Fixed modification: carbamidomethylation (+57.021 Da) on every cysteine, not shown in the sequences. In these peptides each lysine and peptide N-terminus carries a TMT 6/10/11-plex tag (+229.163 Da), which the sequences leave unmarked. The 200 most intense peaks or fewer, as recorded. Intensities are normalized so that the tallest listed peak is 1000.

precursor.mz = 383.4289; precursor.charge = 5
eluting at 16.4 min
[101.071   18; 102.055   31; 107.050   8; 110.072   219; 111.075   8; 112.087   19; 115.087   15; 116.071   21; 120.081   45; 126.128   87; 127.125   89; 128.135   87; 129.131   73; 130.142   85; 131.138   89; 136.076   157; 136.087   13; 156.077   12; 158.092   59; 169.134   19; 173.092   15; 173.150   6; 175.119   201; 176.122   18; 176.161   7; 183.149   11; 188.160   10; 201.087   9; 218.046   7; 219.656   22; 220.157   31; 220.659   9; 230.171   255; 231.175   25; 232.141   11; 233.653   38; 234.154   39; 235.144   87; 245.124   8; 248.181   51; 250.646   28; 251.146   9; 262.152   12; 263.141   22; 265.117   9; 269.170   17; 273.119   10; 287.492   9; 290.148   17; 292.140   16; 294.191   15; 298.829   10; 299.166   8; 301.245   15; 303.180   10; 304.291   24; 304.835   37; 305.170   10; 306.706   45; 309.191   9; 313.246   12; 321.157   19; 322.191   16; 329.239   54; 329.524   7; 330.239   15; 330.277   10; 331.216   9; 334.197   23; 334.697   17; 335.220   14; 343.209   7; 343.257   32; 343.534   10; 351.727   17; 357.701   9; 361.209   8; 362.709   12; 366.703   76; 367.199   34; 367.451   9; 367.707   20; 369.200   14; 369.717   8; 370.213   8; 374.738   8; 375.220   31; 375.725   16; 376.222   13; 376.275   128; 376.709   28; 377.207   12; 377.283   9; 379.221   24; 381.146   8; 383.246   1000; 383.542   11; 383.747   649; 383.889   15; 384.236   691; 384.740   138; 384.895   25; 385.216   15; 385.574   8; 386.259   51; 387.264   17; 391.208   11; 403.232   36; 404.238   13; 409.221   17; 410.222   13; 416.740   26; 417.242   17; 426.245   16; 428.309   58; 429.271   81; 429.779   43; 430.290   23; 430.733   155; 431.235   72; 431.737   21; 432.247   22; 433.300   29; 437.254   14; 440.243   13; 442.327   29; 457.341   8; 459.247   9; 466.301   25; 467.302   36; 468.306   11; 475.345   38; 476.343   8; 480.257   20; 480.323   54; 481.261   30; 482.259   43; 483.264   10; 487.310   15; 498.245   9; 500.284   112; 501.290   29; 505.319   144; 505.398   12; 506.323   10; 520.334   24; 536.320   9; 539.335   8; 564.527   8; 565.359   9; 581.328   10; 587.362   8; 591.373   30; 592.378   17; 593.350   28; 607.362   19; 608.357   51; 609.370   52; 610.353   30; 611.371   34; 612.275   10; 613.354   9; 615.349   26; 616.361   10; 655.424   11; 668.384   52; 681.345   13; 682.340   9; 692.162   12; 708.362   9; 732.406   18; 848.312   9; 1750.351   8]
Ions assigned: y1 +R at 175.119, y2 +D at 290.148, y3 +L at 403.232, y4 +P at 500.284, y4²⁺ at 250.646, y5²⁺ +K at 429.271, y8²⁺ +QPV at 591.373, b1 +I at 343.257, b2 +H at 480.323, b3²⁺ +H at 309.191, b4 +D at 732.406, b4²⁺ at 366.703, b5²⁺ +Q at 430.733, b5³⁺ at 287.492, y1-NH3 at 158.092, y2-NH3 at 273.119, y3-H2O at 385.216, b4-H2O²⁺ at 357.701, immonium Q at 101.071, immonium H at 110.072, immonium R-NH3 at 112.087, cleaved tag at 230.171, reporter ion at 126.128, reporter ion at 127.125, reporter ion at 128.135, reporter ion at 129.131, reporter ion at 130.142, reporter ion at 131.138, immonium H iso1 at 111.075, y1 iso1 at 176.122, cleaved tag iso1 at 231.175, y4²⁺ iso1 at 251.146, y3 iso1 at 404.238, b5²⁺ iso1 at 431.235, b5²⁺ iso2 at 431.737, y4 iso1 at 501.290
Possible sequences:
#1 IHHDQPVKPLDR	firm, 99%
Backbone bonds with an ion: 10 of 11
Observed mass: 1912.108 Da
Residues whose order the peaks leave open: P6-V7

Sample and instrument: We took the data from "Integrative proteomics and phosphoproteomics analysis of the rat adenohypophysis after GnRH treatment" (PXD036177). In terms of species, the sample is from Rattus norvegicus. Sample conditions: material: adenohypophysis; multiplexed conditions: negative control and GnRH (gonadorelin) treated. Digestion was done with trypsin. Spectra from Q Exactive HF, fragmentation method HCD.